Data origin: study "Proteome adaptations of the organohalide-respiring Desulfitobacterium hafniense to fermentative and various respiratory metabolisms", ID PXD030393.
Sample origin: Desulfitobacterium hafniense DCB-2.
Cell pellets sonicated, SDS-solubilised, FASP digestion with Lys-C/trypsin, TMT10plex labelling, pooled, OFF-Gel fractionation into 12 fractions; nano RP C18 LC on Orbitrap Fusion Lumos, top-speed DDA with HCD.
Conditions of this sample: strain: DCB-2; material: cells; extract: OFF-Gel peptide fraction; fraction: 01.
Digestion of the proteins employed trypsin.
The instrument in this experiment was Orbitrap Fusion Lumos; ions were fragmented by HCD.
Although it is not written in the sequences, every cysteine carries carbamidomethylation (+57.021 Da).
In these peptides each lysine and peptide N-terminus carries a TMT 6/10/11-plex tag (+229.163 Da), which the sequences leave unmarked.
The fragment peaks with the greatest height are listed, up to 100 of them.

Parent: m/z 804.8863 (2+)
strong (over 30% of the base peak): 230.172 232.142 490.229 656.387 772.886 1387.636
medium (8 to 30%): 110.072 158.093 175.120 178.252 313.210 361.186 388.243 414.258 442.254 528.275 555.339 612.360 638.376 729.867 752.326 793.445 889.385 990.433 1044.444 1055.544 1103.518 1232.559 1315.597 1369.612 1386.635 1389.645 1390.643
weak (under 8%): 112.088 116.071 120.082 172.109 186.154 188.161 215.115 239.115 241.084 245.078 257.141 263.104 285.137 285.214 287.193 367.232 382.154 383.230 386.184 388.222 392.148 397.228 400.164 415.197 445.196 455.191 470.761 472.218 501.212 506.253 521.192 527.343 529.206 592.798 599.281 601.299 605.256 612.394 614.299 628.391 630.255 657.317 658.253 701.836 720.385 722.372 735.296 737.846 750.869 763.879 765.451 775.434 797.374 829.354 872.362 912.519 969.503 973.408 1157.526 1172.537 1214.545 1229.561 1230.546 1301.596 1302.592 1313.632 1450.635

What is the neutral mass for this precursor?
The calculation (m/z − 1.00728) × 2 returns 1607.758 Da.

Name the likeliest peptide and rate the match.
M(ox)ELTHFDEEGR
Match probability: 99%

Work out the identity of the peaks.
110.07 imm(H) | 112.09 imm(R-17) | 120.08 imm(F) | 158.09 y1-17 | 175.12 y1 | 215.12 y2-17 | 230.17 cleaved tag | 232.14 y2 | 361.19 y3 | 386.18 int THF | 392.15 int FDE | 400.16 int HFD | 442.25 b2-64 | 445.20 y7^2 | 472.22 y4-18 | 490.23 y4 | 501.21 int THFD | 506.25 b2 | 521.19 int FDEE | 529.21 int HFDE | 555.34 b3-64 | 605.26 y5 | 656.39 b4-64 | 720.39 b4 | 735.30 y6-17 | 752.33 y6 | 772.89 p-64^2 | 793.45 b5-64 | 872.36 y7-17 | 889.39 y7 | 973.41 y8-17 | 990.43 y8 | 1055.54 b7-64 | 1103.52 y9 | 1214.55 y10-18 | 1232.56 y10 | 1313.63 b9-64

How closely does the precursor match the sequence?
The calculated m/z equals 804.8799; accordingly, the error equals +7.9 ppm.

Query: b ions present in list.
b2 and b4.

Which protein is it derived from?
Cyclic pyranopterin monophosphate synthase (moaC, B8FNT2), residues 1 to 11.